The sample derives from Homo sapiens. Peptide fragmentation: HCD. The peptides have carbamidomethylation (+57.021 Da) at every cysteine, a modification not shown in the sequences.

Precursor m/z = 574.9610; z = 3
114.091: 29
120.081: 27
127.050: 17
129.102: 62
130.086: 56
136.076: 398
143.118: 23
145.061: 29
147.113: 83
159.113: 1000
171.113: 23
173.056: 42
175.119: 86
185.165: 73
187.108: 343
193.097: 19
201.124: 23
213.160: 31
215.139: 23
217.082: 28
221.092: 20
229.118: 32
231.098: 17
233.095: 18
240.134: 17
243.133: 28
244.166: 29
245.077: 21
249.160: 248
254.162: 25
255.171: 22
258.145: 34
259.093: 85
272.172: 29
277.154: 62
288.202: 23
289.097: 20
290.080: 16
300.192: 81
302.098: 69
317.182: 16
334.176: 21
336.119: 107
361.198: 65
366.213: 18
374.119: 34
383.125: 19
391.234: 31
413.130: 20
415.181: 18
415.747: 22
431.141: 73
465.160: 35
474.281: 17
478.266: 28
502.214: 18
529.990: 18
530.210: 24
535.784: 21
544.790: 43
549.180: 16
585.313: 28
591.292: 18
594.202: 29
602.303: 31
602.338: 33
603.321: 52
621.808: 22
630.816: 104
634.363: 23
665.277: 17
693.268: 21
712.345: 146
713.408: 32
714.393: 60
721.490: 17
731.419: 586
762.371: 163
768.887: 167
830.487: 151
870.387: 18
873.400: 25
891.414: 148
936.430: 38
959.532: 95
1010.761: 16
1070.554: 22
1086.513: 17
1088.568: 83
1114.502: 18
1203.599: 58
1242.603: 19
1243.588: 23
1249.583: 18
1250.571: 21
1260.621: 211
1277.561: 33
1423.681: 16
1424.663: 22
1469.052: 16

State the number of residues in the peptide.
It contains 15 residues.

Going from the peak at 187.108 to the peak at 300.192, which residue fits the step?
The interval measures 113.084 and matches leucine or isoleucine (L/I), residue mass 113.084.

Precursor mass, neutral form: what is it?
From (m/z − 1.00728) × 3 we get 1721.861 Da.

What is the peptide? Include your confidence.
SVLYGDEEVPRSPFK
How sure: confident, 99%
Also possible: none found

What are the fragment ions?
- y1 +K, 147.11
- y3 +PF, 391.23
- y4 +S, 478.27
- y5 +R, 634.36
- y6 +P, 731.42
- y6++, 366.21
- y7 +V, 830.49
- y7++, 415.75
- y8 +E, 959.53
- y9 +E, 1088.57
- y9++, 544.79
- y10 +D, 1203.60
- y10++, 602.30
- y11 +G, 1260.62
- y11++, 630.82
- y12 +Y, 1423.68
- y12++, 712.35
- y13++ +L, 768.89
- b2 +SV, 187.11
- b3 +L, 300.19
- y1-H2O, 129.10
- y1-NH3, 130.09
- y2-NH3, 277.15
- y6-H2O, 713.41
- y6-NH3, 714.39
- y9-H2O, 1070.55
- y9-H2O++, 535.78
- y11-H2O, 1242.60
- y11-NH3, 1243.59
- y11-H2O++, 621.81
- a2, 159.11
- int. GD-CO, 145.06
- int. GD, 173.06
- int. VL-CO, 185.17
- int. YG-CO, 193.10
- int. EV-CO, 201.12
- int. VL, 213.16
- int. DE-CO, 217.08
- int. YG, 221.09
- int. EV, 229.12
- int. EE-CO, 231.10
- int. DE, 245.08
- int. PR, 254.16
- int. EE, 259.09
- int. GDE, 302.10
- int. LYG, 334.18
- int. YGD, 336.12
- int. DEE, 374.12
- int. GDEE, 431.14
- int. YGDE, 465.16
- int. PRSPF, 585.31
- imm F, 120.08
- imm Y, 136.08

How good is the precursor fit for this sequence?
Against the calculated m/z of 574.9614, the error is -0.7 ppm.

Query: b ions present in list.
b2 and b3.

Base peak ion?
Identity of m/z 159.113: a2 - the first 2 residues (SV), charge 1+, minus CO.